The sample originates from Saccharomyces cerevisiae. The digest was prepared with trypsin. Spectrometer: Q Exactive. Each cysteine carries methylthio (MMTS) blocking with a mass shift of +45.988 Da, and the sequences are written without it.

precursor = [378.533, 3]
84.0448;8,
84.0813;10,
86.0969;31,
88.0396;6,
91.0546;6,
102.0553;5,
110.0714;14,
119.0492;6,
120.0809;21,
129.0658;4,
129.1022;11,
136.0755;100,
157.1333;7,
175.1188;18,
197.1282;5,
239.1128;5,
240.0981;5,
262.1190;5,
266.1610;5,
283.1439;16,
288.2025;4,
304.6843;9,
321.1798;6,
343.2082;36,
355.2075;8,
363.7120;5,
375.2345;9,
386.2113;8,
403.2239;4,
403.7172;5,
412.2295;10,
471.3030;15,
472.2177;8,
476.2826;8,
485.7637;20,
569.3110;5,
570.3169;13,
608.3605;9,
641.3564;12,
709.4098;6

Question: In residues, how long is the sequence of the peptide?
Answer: 9 residues in total.

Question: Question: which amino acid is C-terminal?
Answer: Residue: arginine (R).

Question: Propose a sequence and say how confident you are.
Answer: YFNTHKPAR (high)

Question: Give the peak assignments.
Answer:
immonium K-NH3: 84.0813
immonium H: 110.0714
immonium F: 120.0809
immonium Y: 136.0755
y1: 175.1188
internal TH: 239.1128
internal FN: 262.1190
internal HK: 266.1610
a2: 283.1439
y5++: 304.6843
y3: 343.2082
y6++: 355.2075
y7-H2O++: 403.2239
y7-NH3++: 403.7172
y7++: 412.2295
y4: 471.3030
y8++: 485.7637
y5: 608.3605
y6: 709.4098

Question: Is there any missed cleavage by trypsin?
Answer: Missed sites: 0.